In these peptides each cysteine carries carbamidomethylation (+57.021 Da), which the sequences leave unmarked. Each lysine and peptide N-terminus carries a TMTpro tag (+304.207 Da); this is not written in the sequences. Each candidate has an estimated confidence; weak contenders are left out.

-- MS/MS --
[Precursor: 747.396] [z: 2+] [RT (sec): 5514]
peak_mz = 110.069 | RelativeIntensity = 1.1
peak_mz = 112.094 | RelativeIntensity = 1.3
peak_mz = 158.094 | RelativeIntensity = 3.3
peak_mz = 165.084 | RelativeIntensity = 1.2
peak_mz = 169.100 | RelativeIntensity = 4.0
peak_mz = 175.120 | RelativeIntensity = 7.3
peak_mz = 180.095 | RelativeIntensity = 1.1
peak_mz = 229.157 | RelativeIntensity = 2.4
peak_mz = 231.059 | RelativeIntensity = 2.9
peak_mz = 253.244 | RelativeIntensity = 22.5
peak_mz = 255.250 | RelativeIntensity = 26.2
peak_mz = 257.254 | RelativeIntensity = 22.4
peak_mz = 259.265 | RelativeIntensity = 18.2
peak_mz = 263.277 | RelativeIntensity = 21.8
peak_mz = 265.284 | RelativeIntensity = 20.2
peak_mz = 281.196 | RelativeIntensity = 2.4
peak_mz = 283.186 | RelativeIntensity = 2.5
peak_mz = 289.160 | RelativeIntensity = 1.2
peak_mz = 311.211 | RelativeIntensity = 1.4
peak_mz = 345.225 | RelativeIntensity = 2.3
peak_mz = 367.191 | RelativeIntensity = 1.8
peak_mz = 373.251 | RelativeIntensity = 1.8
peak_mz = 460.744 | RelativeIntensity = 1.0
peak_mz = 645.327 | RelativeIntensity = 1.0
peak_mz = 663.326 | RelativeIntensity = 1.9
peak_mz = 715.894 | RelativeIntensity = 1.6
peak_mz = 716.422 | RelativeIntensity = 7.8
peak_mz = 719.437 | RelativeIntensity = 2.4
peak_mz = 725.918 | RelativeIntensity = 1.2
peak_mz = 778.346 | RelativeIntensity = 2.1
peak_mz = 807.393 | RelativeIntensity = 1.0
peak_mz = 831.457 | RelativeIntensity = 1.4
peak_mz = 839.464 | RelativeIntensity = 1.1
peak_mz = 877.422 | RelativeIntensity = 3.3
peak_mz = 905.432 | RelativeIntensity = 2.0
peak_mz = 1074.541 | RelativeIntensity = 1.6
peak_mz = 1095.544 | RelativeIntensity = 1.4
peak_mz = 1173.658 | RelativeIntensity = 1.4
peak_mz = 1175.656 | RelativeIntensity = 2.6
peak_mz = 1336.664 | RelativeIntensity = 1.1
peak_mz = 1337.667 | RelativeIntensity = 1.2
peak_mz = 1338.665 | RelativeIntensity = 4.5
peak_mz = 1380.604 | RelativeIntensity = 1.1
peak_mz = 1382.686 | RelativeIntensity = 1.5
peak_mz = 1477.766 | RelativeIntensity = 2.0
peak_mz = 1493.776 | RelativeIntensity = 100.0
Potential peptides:
1. DGADDVLTIDR | likely
Neutral mass: 1492.777 Da
Annotated peaks: {"175.120": "y1", "716.422": "y6", "831.457": "y7", "1074.541": "y10", "663.326": "b4", "778.346": "b5", "877.422": "b6", "158.094": "y1-NH3", "1493.776": "parent"}

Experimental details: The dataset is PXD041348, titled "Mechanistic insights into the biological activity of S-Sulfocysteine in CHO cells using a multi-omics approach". Source species: Cricetulus griseus. Sample details: run type: fraction series; strain: CHO-K1 GS; material: cells; extract: tryptic peptides, high pH reversed-phase fraction; fraction: fraction 1. Peptides were generated by digestion with trypsin. Spectra were acquired on timsTOF Pro.